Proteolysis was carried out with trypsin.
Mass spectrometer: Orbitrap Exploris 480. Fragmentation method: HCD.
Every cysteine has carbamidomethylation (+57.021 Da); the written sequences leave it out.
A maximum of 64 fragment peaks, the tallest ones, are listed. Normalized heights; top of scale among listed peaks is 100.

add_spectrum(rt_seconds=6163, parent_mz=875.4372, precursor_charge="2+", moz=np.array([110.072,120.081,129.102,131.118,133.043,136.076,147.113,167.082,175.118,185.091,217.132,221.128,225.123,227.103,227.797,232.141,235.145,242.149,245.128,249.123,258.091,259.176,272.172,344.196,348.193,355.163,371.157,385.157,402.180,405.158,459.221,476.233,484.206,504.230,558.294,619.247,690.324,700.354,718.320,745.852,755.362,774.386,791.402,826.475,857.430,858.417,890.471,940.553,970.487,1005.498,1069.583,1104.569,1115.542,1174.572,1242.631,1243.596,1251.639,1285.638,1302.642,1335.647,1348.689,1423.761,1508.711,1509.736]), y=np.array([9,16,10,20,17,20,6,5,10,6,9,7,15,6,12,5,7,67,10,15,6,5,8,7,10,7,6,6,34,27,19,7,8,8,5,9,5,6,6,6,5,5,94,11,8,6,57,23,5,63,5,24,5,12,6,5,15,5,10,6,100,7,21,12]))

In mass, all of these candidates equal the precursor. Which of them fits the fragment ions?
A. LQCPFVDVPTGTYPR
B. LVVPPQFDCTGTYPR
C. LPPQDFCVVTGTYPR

A; LQCPFVDVPTGTYPR.

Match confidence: very strong
Labelled peaks:
m/z 175.118: y1
m/z 272.172: y2
m/z 791.402: y7
m/z 890.471: y8
m/z 1005.498: y9
m/z 1104.569: y10
m/z 1251.639: y11
m/z 1348.689: y12
m/z 1508.711: y13
m/z 242.149: b2
m/z 402.180: b3
m/z 745.852: y13-H2O^2+
m/z 225.123: b2-NH3
m/z 385.157: b3-NH3
m/z 217.132: int. PF-CO
m/z 245.128: int. PF
m/z 258.091: int. CP
m/z 344.196: int. PFV
m/z 405.158: int. CPF
m/z 459.221: int. PFVD
m/z 504.230: int. CPFV
m/z 558.294: int. PFVDV
m/z 120.081: imm. F
m/z 133.043: imm. C(cam)
m/z 136.076: imm. Y